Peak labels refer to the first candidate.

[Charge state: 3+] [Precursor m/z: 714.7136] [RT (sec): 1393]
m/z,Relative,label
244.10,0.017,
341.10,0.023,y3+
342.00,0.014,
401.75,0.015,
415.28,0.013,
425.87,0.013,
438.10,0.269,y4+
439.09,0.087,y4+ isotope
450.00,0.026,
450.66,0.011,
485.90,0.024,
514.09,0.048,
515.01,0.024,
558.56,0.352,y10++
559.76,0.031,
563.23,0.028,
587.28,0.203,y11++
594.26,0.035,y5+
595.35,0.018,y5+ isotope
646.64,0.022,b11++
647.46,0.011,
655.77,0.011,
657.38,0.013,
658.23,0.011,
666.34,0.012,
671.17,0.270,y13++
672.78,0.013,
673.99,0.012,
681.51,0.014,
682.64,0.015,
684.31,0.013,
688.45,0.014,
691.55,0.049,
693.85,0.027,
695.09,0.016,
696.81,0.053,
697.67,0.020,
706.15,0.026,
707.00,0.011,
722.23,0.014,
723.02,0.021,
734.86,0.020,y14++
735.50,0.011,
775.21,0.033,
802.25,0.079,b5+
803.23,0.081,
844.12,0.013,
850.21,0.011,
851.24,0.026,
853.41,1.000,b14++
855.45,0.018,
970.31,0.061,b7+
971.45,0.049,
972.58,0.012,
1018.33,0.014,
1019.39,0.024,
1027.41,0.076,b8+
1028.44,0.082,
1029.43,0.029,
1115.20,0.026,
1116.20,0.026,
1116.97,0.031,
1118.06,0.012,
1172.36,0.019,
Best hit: [TMT6plex]-QTSQQPAGPPAQQRPPPQ - near certain
Theoretical neutral mass: 2141.1181 Da
Error: +0.4 ppm
Bonds covered: 8 of 17
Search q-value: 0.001
Neutral mass: 2141.119 Da
Cleavage: one end was not made by the enzyme
Stretches of unproven order: Q1-Q4, P6-A7, P9-A11, P16-Q18

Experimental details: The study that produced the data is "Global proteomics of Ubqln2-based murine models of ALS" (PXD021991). Species in the dataset: Homo sapiens and Mus musculus. Cleavage enzyme: trypsin. Peptide fragmentation: CID. The fragment scans are low resolution (about ±0.5 m/z).